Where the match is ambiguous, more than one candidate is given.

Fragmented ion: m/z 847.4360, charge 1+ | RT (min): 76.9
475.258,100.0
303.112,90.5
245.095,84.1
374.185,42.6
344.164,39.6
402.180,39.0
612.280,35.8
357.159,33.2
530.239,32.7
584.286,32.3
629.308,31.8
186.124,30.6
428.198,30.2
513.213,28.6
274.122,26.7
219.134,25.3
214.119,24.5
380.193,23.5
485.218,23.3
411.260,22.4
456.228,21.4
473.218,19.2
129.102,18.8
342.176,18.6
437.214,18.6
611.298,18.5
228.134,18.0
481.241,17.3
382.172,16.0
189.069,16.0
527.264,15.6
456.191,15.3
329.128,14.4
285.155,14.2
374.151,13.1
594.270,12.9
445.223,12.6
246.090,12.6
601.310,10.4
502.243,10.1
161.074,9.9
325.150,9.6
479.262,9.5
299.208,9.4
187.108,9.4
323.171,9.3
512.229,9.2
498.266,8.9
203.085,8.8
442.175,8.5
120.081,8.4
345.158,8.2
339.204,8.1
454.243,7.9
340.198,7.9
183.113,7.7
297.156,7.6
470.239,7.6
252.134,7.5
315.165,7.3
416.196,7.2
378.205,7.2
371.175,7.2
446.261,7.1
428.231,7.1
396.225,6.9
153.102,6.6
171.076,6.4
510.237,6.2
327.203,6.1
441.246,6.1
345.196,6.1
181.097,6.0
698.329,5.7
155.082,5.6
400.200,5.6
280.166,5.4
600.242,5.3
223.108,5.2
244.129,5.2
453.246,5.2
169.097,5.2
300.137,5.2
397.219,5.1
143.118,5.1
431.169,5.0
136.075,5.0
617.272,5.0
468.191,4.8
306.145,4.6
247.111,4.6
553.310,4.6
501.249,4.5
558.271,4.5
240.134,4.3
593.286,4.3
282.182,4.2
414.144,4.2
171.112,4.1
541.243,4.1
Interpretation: GMNVAGVSL
Conf.: 99%
Mods: none | Formula: C35H62N10O12S | Calculated monoisotopic mass: 846.4269 Da | Explained intensity: 36% | Cleavages seen: 6 of 8 | Organism: Homo sapiens | Observed mass: 846.429 Da | Stretches of unproven order: G1-M2, S8-L9
Assignments: a2+ = 161.074; b2+ = 189.069; y2+ = 219.134; VAG internal = 228.134; GVS internal = 244.129; NVA internal = 285.155; b3+ = 303.112; AGVS internal = 315.165; VAGV internal = 327.203; NVAG internal = 342.176; MNV internal = 345.158; a4+ = 374.185; b4+ = 402.180; MNVA internal = 416.196; a5+ = 445.223; y5+ = 446.261; b5-NH3+ = 456.191; b5+ = 473.218; a6+ = 502.243; b6-H2O+ = 512.229; b6-NH3+ = 513.213; b6+ = 530.239; a7+ = 601.310; b7-H2O+ = 611.298; b7-NH3+ = 612.280; b7+ = 629.308; b8-H2O+ = 698.329

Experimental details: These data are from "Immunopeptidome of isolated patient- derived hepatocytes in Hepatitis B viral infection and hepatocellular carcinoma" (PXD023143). Sample source (organism): Homo sapiens. Sample conditions: extract: HLA-I bound peptides (immunoprecipitation). The peptides were not produced by a protease digestion step. For these measurements the instrument was Orbitrap Fusion Lumos and fragmentation was done by HCD.